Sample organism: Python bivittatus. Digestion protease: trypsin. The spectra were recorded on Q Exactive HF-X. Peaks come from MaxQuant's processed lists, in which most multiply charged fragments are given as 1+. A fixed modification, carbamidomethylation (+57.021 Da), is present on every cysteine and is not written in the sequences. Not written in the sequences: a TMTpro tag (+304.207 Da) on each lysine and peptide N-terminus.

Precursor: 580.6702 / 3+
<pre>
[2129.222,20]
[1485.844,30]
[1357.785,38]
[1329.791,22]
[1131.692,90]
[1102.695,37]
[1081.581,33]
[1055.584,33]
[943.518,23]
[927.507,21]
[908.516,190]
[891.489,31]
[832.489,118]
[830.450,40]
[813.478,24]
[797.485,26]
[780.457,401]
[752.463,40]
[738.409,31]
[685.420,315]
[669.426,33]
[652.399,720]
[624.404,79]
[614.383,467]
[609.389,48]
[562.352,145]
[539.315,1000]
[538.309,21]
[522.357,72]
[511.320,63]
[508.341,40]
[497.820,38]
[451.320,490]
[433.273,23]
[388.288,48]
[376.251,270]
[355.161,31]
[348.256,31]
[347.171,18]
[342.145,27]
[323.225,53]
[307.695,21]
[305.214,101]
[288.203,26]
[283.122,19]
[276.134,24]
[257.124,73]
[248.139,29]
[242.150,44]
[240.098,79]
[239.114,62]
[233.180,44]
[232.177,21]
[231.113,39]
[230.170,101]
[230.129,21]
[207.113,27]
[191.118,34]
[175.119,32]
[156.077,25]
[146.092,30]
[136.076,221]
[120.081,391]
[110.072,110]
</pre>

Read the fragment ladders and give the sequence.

The neutral mass calculated from the precursor m/z 580.6702 and charge 3+ is 1738.989 Da.

Reading the y ions from the C-terminus, with water plus a proton (19.018) as the start:
y1 451.320: +432.302 = K(+304.21)
y2 614.383: +163.063 = Y
y3 685.420: +71.037 = A
y4 832.489: +147.069 = F
From the last y ion up to MH+: 907.51 = residues left unassigned

From a start of one proton (1.007), the b ions read from the N-terminal end:
b1 376.251: +375.244 = A with the terminal +304.21
b2 539.315: +163.064 = Y
b3 652.399: +113.084 = L/I
b4 780.457: +128.058 = Q
b5 908.516: +128.059 = Q
b6 1055.584: +147.068 = F
Subtracting water and the last b ion from MH+: 666.40 = residues left unassigned

For the matched peptide, AYIQQFAYK, the calculated mass is 1738.990 Da. Telling L from I takes more than these masses.

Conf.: 99%
Labelled peaks:
y1	451.320
y2	614.383
y2^2+	307.695
y3	685.420
y4	832.489
b1	376.251
b2	539.315
b3	652.399
b4	780.457
b5	908.516
b6	1055.584
y5-17	943.518
b5-17	891.489
a1	348.256
a2	511.320
a3	624.404
a4	752.463
internal IQ	242.150
internal QF-28	248.139
internal QQ	257.124
internal QF	276.134
internal QFA	347.171
imm. F	120.081
imm. Y	136.076
intact tag	305.214